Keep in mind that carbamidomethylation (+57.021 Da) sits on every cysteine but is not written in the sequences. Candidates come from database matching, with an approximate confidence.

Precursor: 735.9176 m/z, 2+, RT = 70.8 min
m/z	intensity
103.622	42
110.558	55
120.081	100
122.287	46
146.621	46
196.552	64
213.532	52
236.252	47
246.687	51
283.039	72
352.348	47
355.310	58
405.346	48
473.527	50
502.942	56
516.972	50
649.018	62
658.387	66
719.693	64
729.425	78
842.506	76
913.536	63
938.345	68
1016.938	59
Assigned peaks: 658.387 (y6) | 729.425 (y7 +A) | 842.506 (y8 +L) | 913.536 (y9 +A)
Candidates, best first:
  LTNGTAALASPVLSR (fairly confident)
Chemical formula: C63H111N19O21 | Calculated monoisotopic mass: 1469.8202 Da | Protein match: Drebrin (dbn1, A0A671VC60) | Residues: 136-150 | Observed mass: 1469.821 Da

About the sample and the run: The sample analysed here came from Sparus aurata. Protein cleavage by trypsin. Analysis was carried out on Q Exactive.